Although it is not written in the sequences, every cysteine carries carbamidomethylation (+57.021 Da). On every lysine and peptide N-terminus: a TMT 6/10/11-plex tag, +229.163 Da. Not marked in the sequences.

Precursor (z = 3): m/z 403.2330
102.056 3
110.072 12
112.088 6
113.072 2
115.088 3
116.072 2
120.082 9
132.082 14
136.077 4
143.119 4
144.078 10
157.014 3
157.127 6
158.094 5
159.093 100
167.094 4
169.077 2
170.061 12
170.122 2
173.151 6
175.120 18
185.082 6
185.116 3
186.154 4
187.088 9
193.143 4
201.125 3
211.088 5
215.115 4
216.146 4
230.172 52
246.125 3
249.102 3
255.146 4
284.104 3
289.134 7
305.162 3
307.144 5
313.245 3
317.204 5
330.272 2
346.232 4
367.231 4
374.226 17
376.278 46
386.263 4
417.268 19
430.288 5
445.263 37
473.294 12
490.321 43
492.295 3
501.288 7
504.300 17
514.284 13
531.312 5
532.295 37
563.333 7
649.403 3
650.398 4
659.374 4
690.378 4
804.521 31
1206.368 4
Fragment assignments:
y1	376.278
y2	490.321
b1	317.204
b2	374.226
b3	445.263
b4	532.295
y2-NH3	473.294
y3-NH3	659.374
b4-H2O	514.284
a2	346.232
a3	417.268
a4	504.300
imm W	159.093
intact tag	230.172
Ranked matches:
  SGASWNK | firm
PTMs: only the fixed ones
Molecular formula: C48[13C]8H88N12[15N]2O15
Calculated monoisotopic mass: 1206.6763 Da
Error: +0.7 ppm
Bond coverage: 6 of 6
Protein's organism: Cupriavidus necator

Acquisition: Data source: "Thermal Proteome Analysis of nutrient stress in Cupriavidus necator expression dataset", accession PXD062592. This sample is of Cupriavidus necator H16 origin. Experimental condition: strain: H16; material: cells. The proteins were cleaved with trypsin. Acquisition instrument: Q Exactive. Processing: isotope clusters collapsed and converted to charge 1; other peaks left as measured.